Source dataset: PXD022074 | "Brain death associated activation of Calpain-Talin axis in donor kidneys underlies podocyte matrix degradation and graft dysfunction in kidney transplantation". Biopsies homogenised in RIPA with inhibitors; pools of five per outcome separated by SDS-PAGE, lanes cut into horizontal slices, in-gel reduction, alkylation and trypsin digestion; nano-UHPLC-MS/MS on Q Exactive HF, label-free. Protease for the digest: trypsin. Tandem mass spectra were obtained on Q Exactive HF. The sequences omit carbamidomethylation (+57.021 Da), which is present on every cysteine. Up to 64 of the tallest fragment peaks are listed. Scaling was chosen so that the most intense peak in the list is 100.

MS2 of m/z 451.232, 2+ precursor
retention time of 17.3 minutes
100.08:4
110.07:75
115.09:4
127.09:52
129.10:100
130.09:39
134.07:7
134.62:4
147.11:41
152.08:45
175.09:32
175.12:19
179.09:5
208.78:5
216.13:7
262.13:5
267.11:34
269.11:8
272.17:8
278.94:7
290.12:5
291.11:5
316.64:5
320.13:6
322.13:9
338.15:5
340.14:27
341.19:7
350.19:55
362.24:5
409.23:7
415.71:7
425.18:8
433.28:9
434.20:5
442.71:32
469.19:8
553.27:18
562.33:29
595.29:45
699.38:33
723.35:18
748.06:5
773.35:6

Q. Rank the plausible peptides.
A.
- AMHEASKK	99%

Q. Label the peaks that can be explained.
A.
ion	m/z
y1	147.11
y3	362.24
y4	433.28
y6	699.38
y6^2+	350.19
y7^2+	415.71
b3	340.14
b4	469.19
y1-H2O	129.10
y1-NH3	130.09
y6-H2O^2+	341.19
b3-H2O	322.13
a2	175.09
SK internal	216.13
HE internal	267.11
MH internal	269.11
HEA-H2O internal	320.13
HEA internal	338.15
HEAS internal	425.18
imm(H)	110.07